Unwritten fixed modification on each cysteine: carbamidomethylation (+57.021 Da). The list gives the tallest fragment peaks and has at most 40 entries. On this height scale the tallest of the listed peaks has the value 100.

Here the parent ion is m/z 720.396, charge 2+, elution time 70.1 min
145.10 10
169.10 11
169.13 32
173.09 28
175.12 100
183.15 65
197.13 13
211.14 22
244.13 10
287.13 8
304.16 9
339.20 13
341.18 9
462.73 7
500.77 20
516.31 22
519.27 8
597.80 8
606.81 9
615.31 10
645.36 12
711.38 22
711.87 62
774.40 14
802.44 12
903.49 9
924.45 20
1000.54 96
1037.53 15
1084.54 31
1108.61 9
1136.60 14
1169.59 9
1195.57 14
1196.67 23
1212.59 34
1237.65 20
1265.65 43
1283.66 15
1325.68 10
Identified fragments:
y1 175.12
y7 802.44
y8 903.49
y9 1000.54
y9(2+) 500.77
y11 1196.67
b2 173.09
b3 244.13
b4 341.18
a2 145.10
internal AP 169.10
internal PV-CO 169.13
internal PV 197.13
internal AAPV 339.20
Peptide matches:
1. TAAPVPTTLAQVDR | near certain
Mods: none
Formula: C62H106N18O21
Source protein: CCR4-NOT transcription complex subunit 9 (CNOT9, Q92600)
Residues: 6-19
Precursor neutral mass: 1438.777 Da
Residues whose order the peaks leave open: T1-A2, T8-D13

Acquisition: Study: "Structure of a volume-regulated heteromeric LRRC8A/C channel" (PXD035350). The study covers Homo sapiens and Mus musculus. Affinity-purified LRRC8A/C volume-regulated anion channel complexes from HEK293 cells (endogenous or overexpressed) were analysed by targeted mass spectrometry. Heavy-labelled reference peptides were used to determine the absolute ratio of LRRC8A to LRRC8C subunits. Enzyme: trypsin. Instrument | Orbitrap Exploris 480.